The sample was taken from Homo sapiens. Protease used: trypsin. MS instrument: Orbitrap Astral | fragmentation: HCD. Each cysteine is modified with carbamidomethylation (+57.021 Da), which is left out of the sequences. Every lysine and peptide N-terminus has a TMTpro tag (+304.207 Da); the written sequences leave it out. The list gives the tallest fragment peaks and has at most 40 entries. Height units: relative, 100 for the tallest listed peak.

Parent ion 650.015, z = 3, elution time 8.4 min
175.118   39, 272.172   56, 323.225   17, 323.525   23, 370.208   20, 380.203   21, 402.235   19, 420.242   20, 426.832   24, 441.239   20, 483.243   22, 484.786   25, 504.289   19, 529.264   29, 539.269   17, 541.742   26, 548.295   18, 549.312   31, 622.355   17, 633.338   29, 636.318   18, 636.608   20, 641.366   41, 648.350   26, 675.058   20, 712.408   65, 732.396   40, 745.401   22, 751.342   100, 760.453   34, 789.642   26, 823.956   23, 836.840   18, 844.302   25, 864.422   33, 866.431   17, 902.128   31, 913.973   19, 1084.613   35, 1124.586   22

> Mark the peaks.
175.118 is y1+, 272.172 is y2+, 370.208 is int QQL, 420.242 is b1+, 636.318 is b3+, 641.366 is y5+, 648.350 is y12-NH3++, 712.408 is y6+, 751.342 is b4+, 864.422 is b5+, 1084.613 is y10+

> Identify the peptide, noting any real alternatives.
- DSEDITGTLAQQLPR	very strong, 99%

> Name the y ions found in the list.
y1, y2, y5, y6 and y10.

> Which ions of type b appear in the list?
b1, b3, b4 and b5.

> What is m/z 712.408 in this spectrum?
Ion y6+ is the peak at m/z 712.408: the last 6 residues (AQQLPR), charge 1+.

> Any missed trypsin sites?
No missed sites.